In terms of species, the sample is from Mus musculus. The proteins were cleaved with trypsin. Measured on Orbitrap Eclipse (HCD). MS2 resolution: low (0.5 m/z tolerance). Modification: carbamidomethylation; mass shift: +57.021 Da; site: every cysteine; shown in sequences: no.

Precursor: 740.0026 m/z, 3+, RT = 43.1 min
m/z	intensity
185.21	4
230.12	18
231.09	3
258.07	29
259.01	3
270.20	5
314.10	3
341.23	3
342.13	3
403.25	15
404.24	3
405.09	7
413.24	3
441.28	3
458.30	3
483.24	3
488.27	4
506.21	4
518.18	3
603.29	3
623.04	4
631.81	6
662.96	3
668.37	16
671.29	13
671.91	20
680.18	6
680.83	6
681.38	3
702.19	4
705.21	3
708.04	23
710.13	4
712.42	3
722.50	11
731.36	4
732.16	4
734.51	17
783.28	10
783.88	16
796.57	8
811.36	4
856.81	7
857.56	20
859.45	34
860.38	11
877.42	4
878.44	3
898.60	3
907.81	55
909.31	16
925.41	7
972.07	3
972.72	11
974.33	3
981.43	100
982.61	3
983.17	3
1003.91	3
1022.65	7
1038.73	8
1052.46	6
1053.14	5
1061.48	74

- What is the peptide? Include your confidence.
  PCFTFSHPNRDPMIDNNR
Match confidence: 0.99

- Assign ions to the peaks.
  230.12: a2 | 258.07: b2 | 403.25: y3 | 404.24: y3 M+1 | 405.09: b3 | 506.21: b4 | 518.18: y4 | 671.29: y11++ or b11-H2O++ | 708.04: y17+++ | 722.50: b6-H2O | 783.28: y13++ | 859.45: y7 | 860.38: y7 M+1 | 877.42: b7 | 907.81: y15++ | 981.43: y16++ | 1022.65: b17++

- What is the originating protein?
  Protein arginine N-methyltransferase 5 (Prmt5, Q8CIG8), residues 517 to 534.

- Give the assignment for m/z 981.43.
  The signal at m/z 981.43 corresponds to y16++, namely the last 16 residues (FTFSHPNRDPMIDNNR), charge 2+.